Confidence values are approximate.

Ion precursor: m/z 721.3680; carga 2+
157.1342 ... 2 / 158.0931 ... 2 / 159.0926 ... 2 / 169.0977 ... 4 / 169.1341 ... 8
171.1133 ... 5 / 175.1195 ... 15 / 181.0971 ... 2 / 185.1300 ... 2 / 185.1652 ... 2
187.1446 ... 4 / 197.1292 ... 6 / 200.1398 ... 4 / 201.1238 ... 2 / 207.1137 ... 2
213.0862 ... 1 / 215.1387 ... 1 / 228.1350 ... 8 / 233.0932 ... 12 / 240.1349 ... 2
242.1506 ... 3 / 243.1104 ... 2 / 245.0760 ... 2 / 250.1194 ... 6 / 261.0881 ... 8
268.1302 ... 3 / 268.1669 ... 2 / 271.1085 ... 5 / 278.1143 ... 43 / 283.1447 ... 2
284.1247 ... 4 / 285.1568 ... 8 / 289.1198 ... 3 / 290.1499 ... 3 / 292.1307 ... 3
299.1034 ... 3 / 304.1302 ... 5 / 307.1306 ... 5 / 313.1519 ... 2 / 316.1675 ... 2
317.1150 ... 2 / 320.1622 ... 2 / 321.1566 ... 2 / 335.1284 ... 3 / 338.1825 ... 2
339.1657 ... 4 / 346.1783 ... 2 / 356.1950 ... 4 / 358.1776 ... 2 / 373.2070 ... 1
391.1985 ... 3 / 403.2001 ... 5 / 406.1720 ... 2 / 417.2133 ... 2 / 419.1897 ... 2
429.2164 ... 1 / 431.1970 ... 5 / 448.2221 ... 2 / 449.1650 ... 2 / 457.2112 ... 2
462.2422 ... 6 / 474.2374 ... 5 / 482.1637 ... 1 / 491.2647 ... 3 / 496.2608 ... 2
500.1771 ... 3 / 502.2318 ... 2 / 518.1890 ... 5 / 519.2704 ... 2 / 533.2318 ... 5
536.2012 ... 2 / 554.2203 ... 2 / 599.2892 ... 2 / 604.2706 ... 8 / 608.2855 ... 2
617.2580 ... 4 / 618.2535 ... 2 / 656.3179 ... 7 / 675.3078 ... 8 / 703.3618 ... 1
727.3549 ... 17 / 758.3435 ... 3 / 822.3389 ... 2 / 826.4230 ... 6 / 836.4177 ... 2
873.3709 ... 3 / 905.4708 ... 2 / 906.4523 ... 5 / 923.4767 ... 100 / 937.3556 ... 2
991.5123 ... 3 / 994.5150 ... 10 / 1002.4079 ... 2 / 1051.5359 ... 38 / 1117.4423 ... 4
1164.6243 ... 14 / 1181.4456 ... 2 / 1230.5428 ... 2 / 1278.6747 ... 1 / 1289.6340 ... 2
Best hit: YNLGAPVAGNFYR
Chance of being right: 99%
Modifications: none
Chemical formula: C67H96N18O18
Calculated mass: 1440.7150 Da
From protein: Uncharacterized protein (101745703, A0A8R2AF86)
Residues: 157-169
Order not fixed by the main ion series: G9-F11
Assignments: 158.0931 -> y1-NH3, 169.0977 -> internal-AP, 169.1341 -> internal-PV-CO, 171.1133 -> internal-LG, 175.1195 -> y1, 197.1292 -> internal-PV, 200.1398 -> internal-NL-CO, 228.1350 -> internal-NL, 242.1506 -> internal-LGA, 243.1104 -> internal-AGN, 250.1194 -> a2, 261.0881 -> b2-NH3, 268.1669 -> internal-APV, 278.1143 -> b2, 285.1568 -> internal-NLG, 321.1566 -> y2-NH3, 338.1825 -> y2, 356.1950 -> internal-NLGA, 391.1985 -> b3, 431.1970 -> b4-NH3, 448.2221 -> b4, 462.2422 -> y8 2+, 502.2318 -> b5-NH3, 656.3179 -> y5, 727.3549 -> y6, 826.4230 -> y7, 906.4523 -> y8-NH3, 923.4767 -> y8, 994.5150 -> y9, 1051.5359 -> y10, 1164.6243 -> y11, 1278.6747 -> y12

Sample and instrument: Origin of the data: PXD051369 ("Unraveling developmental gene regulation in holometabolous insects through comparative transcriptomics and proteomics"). Sample species: Bombyx mori. Recorded for this sample: material: whole animal; time: pupa, day 3 post-pupation; stage: pupa. enzyme=trypsin. Instrument = Orbitrap Exploris 480; fragmentation = HCD.